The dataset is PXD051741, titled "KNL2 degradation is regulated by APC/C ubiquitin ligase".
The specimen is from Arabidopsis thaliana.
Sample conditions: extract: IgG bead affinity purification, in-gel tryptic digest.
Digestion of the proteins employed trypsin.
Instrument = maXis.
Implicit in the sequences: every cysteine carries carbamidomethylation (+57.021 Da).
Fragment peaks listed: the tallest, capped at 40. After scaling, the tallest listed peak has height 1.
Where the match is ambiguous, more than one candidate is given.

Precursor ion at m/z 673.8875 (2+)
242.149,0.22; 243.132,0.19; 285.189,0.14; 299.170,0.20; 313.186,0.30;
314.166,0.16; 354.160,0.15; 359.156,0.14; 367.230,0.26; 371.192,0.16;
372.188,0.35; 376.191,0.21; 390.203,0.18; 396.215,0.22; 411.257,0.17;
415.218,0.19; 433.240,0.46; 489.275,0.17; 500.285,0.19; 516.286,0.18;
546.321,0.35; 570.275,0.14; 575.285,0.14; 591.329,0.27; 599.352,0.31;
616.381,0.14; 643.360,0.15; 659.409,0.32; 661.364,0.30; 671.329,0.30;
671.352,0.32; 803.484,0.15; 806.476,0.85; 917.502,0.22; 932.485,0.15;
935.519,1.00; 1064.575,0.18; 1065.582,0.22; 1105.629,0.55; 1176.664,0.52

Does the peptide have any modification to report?
No modifications to list.

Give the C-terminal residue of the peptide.
That is lysine (K).

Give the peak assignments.
433.24 is y4 | 546.32 is y5 | 659.41 is y6 | 806.48 is y7 | 935.52 is y8 | 1105.63 is y10 | 1176.66 is y11 | 242.15 is b3 | 299.17 is b4 | 917.50 is y8-H2O | 516.29 is y9-NH3^2+ | 243.13 is int LE | 313.19 is int AAGL | 371.19 is int AGLE | 390.20 is int LEF

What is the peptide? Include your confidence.
VAAGLEFLLNATK (confidence 99%)

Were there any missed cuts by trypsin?
None were missed.

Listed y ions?
y4, y5, y6, y7, y8, y10 and y11.